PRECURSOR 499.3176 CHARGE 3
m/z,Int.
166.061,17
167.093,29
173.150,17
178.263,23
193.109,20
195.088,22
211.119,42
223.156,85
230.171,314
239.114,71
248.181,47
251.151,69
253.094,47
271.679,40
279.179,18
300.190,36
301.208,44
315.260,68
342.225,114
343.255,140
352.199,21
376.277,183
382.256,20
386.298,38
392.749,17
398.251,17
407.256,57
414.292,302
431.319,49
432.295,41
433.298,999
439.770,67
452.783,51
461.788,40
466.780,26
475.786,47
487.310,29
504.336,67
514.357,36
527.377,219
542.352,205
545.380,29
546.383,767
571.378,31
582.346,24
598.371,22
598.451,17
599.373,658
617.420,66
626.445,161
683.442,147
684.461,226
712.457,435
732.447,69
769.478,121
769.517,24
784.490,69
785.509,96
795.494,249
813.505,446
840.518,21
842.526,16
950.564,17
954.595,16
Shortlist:
1. [+229.1629]-LAQGLTHLGK[+229.1629] | near certain, 99%
Mods: a TMT 6/10/11-plex tag on the N-terminus and a TMT 6/10/11-plex tag on K10; Molecular formula: C62[13C]8H120N16[15N]2O17; Error: +1.5 ppm; Share of listed intensity explained: 79%; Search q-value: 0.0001; Neutral mass: 1494.931 Da
What each peak is:
- 211.119: int TH-CO
- 223.156: int HL-CO
- 230.171: tag ion
- 239.114: int TH
- 251.151: int HL
- 315.260: a1
- 342.225: y4(2+)
- 343.255: b1
- 352.199: int LTH
- 376.277: y1
- 386.298: a2
- 392.749: y5(2+)
- 414.292: b2
- 433.298: y2
- 466.780: b7-H2O(2+)
- 475.786: b7(2+)
- 514.357: a3
- 542.352: b3
- 546.383: y3
- 571.378: a4
- 582.346: b4-NH3
- 599.373: b4
- 683.442: y4
- 684.461: a5
- 712.457: b5
- 784.490: y5
- 785.509: a6
- 795.494: b6-H2O
- 813.505: b6
- 950.564: b7
- 954.595: y7

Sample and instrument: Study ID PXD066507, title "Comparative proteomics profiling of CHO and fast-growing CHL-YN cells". The sample is from Cricetulus griseus. Conditions of this sample: tmt channels: CHO-K1-IgG cells, CHL-YN-IgG cells, lung tissue (triplicates); fraction: 24. Protease used: trypsin. The mass spectrometer used was Orbitrap Fusion Lumos, with HCD as the fragmentation method.